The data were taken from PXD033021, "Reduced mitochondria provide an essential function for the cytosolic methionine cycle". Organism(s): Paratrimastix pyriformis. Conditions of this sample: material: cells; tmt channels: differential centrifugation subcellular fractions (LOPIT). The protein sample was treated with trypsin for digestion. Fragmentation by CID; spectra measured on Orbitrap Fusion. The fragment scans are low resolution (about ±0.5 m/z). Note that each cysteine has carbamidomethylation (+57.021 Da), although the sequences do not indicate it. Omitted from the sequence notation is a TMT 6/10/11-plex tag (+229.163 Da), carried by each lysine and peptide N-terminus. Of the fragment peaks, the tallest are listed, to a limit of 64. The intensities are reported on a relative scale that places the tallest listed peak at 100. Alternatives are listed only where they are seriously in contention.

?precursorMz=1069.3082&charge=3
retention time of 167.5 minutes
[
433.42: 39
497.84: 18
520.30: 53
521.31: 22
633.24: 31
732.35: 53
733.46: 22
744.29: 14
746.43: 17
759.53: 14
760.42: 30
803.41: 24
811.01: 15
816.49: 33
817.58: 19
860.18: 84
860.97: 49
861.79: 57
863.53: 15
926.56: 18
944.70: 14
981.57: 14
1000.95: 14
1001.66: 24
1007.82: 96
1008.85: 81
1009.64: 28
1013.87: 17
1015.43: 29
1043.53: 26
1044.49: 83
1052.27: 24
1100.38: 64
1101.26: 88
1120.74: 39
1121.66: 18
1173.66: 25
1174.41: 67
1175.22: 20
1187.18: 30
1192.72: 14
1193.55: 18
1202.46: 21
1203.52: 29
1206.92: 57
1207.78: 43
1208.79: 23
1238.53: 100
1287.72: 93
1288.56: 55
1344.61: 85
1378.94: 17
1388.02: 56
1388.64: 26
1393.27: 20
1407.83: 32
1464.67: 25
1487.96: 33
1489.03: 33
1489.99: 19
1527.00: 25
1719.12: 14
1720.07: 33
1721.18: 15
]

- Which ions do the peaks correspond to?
  433.42 = y2 +GK, 520.30 = y3 +S, 633.24 = y4 +I, 732.35 = y5 +V, 803.41 = y6 +A, 1007.82 = y8 +FG, 1120.74 = y9 +L, 1487.96 = y13, 1000.95 = y18^2, 497.84 = b7^2, 1206.92 = b9 +VL, 760.42 = b12^2 +PSQ, 816.49 = b13^2 +L, 1719.12 = b14 +S, 860.18 = b14^2, 1043.53 = b18^2, 1100.38 = b19^2 +L, 1202.46 = b21^2 +FG, 1287.72 = b23^2 +AV, 1193.55 = b21-H2O^2, 1173.66 = b20^2 or y10-H2O, 521.31 = y3 13C, 733.46 = y5 13C, 1121.66 = y9 13C, 1207.78 = b9 13C, 1489.03 = y13 13C

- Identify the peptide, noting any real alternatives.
  * VARPLLDVLPSQLSPAQALFGAVISGK [0.99]

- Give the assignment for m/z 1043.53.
  The m/z 1043.53 peak is b18^2, meaning the first 18 residues (VARPLLDVLPSQLSPAQA), charge 2+.

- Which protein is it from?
  Narbonolide/10-deoxymethynolide synthase PikA1 (PAPYR_8948, A0ABQ8U9J5), residues 7272 to 7298.

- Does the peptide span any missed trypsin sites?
  None present.